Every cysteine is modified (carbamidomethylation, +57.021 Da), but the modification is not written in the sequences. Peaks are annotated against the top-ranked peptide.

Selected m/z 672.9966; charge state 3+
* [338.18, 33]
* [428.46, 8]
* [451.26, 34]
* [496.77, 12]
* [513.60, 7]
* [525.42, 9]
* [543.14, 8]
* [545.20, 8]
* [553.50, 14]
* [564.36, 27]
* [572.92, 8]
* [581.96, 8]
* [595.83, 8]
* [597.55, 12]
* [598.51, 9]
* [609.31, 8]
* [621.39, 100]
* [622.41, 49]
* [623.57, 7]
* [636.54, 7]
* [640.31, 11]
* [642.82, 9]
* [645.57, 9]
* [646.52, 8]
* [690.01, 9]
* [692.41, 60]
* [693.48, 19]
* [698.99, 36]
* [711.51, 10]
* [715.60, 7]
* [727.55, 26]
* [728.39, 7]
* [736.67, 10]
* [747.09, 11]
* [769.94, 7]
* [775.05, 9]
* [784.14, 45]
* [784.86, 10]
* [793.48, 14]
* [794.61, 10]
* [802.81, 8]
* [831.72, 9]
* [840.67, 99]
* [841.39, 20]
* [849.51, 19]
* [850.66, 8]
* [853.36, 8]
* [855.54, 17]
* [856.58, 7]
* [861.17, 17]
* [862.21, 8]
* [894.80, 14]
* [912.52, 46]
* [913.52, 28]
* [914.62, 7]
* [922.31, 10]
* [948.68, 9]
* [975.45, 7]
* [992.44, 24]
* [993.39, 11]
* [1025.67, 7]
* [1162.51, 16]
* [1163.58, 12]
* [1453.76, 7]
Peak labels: 338.18 -> y(2); 451.26 -> y(3); 564.36 -> y(4); 621.39 -> y(5); 692.41 -> y(6); 855.54 -> y(7); 428.46 -> y(7) 2+; 912.52 -> y(8); 1025.67 -> y(9); 513.60 -> y(9) 2+; 894.80 -> y(16) 2+; 545.20 -> b(5); 992.44 -> b(9); 496.77 -> b(9) 2+; 553.50 -> b(10) 2+; 1162.51 -> b(11); 581.96 -> b(11) 2+; 698.99 -> b(13) 2+; 1453.76 -> b(14); 727.55 -> b(14) 2+; 784.14 -> b(15) 2+; 840.67 -> b(16) 2+; 922.31 -> b(17) 2+; 975.45 -> b(9)-NH3; 572.92 -> b(11)-H2O 2+; 690.01 -> b(13)-H2O 2+; 775.05 -> b(15)-H2O 2+; 622.41 -> y(5) isotope; 693.48 -> y(6) isotope; 856.58 -> y(7) isotope; 913.52 -> y(8) isotope; 993.39 -> b(9) isotope; 1163.58 -> b(11) isotope
Proposed sequence: NDSLDTTNMLGYAGILYR (99%)
Modified residues: none; Formula: C87H137N23O30S; Theoretical neutral mass: 2015.9622 Da; Source protein: P60-like lipoprotein (mhp364, Q600U0); Protein's organism: Mesomycoplasma hyopneumoniae; Neutral mass: 2015.968 Da; Order taken from the database: N1-D2, S3-D5, T6-M9

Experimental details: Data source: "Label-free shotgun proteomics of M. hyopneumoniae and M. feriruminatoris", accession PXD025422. Species in the dataset: Mesomycoplasma hyopneumoniae 232 and Mycoplasma feriruminatoris. Digested with trypsin. Spectra were recorded on LTQ Orbitrap Velos using CID fragmentation. Fragment m/z values are accurate only to about 0.5.